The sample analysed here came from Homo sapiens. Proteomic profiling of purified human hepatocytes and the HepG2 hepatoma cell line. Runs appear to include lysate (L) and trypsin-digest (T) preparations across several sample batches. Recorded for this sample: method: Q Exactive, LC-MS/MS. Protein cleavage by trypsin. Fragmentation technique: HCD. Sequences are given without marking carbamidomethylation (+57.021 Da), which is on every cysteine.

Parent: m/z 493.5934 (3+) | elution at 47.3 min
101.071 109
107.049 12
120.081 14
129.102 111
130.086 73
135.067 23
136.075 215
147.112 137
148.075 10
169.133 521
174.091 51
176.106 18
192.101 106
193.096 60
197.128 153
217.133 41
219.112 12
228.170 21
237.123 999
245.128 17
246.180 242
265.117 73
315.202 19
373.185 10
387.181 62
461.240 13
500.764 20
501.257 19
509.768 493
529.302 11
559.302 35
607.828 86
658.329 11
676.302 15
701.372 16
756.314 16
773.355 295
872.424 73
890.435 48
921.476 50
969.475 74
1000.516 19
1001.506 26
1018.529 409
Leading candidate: TYPVPFQREDVK, confident, 99%
Modifications: none | Theoretical neutral mass: 1477.7565 Da | Precursor error: +1.2 ppm | Matched intensity: 87% | Species: Homo sapiens | Measured neutral mass: 1477.758 Da | Order taken from the database: T1-Y2, F6-D10
Ion assignments:
- 147.112: y1
- 246.180: y2
- 921.476: y7
- 1018.529: y8
- 509.768: y8(2+)
- 559.302: y9(2+)
- 607.828: y10(2+)
- 265.117: b2
- 461.240: b4
- 129.102: y1-H2O
- 130.086: y1-NH3
- 228.170: y2-H2O
- 1000.516: y8-H2O
- 1001.506: y8-NH3
- 500.764: y8-H2O(2+)
- 501.257: y8-NH3(2+)
- 237.123: a2
- 169.133: internal PV-CO
- 197.128: internal PV
- 217.133: internal PF-CO
- 245.128: internal PF
- 373.185: internal PFQ
- 658.329: internal PFQRE
- 773.355: internal PFQRED
- 101.071: imm. Q
- 120.081: imm. F
- 136.075: imm. Y